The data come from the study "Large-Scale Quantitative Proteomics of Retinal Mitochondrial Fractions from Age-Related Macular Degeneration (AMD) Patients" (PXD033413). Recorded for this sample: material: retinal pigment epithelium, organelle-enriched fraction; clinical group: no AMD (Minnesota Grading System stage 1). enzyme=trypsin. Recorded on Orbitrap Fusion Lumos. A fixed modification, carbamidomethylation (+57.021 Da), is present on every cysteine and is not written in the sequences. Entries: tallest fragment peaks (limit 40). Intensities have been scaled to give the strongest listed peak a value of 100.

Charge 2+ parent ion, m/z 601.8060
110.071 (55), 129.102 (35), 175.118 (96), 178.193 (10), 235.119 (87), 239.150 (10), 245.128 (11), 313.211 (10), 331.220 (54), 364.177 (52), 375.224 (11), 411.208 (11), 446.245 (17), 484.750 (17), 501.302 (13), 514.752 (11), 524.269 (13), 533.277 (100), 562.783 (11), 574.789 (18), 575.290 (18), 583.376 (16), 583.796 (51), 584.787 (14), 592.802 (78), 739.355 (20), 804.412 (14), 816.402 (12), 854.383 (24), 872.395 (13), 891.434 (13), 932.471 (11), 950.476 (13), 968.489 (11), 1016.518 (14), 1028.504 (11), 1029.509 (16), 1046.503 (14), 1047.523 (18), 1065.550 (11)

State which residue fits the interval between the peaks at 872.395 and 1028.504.
The residue mass of arginine (R) is 156.101, which matches the gap of 156.109.

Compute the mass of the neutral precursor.
1201.597 Da [(m/z − 1.00728) × 2].

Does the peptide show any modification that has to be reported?
Nope.

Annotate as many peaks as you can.
175.118 → y1 +R
331.220 → y2 +R
446.245 → y3 +D
968.489 → y7
484.750 → y7 2+
1065.550 → y8 +P
533.277 → y8 2+
235.119 → b2 +HP
872.395 → b7
1028.504 → b8 +R
514.752 → b8 2+
313.211 → y2-H2O
804.412 → y6-NH3
950.476 → y7-H2O
1047.523 → y8-H2O
524.269 → y8-H2O 2+
364.177 → b3-H2O
739.355 → b6-H2O
854.383 → b7-H2O
592.802 → p-H2O 2+
245.128 → internal PF
110.071 → H immonium

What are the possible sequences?
HPFFLDDRR
Reliability: 99%